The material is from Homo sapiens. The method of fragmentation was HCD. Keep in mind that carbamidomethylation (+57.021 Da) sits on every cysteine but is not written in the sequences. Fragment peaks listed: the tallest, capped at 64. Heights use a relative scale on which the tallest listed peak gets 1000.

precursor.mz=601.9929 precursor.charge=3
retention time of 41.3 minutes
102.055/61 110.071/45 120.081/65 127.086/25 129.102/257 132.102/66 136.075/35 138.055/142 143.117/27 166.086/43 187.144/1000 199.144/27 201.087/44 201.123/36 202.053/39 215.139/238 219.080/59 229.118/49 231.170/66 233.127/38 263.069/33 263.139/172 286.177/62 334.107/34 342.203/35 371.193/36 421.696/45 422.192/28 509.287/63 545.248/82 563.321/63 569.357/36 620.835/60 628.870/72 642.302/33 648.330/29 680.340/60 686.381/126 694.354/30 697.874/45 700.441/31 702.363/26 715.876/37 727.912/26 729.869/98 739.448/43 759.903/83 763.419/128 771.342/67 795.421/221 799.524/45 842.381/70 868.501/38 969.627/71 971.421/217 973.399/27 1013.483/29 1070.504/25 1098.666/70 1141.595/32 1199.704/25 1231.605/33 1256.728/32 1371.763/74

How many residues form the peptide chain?
17 residues long.

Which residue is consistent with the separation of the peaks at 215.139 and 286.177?
A difference of 71.038 is observed; it matches alanine (A), residue mass 71.037.

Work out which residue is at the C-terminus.
Leucine or isoleucine, i.e. L/I.

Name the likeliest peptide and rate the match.
TIAM[Oxidation]DGTEGLVRGQKVL
Probability: 0.99
Also possible: none found

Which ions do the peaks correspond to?
132.10 y1 +L, 231.17 y2 +V, 700.44 y6, 799.52 y7 +V, 969.63 y9 +GL, 1098.67 y10 +E, 1199.70 y11 +T, 1256.73 y12 +G, 628.87 y12^2+, 1371.76 y13 +D, 686.38 y13^2+, 759.90 y14^2+ +M[Oxidation], 795.42 y15^2+ +A, 215.14 b2 +TI, 286.18 b3 +A, 763.42 y15-64^2+, 187.14 a2, 219.08 internal AM[Oxidation], 263.07 internal M[Oxidation]D, 334.11 internal AM[Oxidation]D, 102.06 Imm-E

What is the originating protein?
ATP synthase F(1) complex subunit beta, mitochondrial (ATP5F1B, P06576), residues 110 to 126.